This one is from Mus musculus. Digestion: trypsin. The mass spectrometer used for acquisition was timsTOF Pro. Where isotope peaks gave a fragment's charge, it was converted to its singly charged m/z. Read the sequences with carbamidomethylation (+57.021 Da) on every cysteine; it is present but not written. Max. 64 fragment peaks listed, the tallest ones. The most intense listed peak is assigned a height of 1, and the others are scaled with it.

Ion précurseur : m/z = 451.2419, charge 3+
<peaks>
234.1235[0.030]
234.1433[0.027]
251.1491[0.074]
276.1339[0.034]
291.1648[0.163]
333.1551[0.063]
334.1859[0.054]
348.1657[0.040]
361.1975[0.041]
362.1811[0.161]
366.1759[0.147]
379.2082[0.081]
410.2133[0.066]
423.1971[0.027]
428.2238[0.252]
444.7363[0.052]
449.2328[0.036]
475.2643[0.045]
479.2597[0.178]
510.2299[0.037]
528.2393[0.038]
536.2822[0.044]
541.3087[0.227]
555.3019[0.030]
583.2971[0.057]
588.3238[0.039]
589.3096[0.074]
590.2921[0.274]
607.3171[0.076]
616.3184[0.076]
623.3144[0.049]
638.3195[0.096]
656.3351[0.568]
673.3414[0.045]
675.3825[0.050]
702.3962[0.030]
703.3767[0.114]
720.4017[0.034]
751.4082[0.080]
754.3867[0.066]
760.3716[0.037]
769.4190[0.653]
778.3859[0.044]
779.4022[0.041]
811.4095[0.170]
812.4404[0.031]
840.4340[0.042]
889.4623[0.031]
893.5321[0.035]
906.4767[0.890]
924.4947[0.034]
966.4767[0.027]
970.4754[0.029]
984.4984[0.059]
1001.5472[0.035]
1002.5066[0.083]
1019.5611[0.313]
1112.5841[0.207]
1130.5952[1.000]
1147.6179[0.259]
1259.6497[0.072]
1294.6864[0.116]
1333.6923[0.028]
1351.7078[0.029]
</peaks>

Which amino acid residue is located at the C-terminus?
K, that is, lysine.

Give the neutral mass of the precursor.
That works out to 1350.704 Da: (m/z − 1.00728) × 3.

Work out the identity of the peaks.
y2	234.1433
y3	291.1648
y4	428.2238
y5	541.3087
y6	656.3351
y7	769.4190
y8	906.4767
y9	1019.5611
y10	1147.6179
y11	1294.6864
b3	333.1551
b5	583.2971
b7	811.4095
b8	924.4947
y4-18	410.2133
y6-18	638.3195
y7-18	751.4082
y8-18^2	444.7363
y9-18	1001.5472
y10-17	1130.5952
a5	555.3019
precursor	1351.7078
int LH	251.1491
int FQ	276.1339
int HID	366.1759
int QLH	379.2082
int DIHG	423.1971
int LHID	479.2597

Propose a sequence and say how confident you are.
GFQLHIDIHGSK (secure, 99%)

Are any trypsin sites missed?
None present.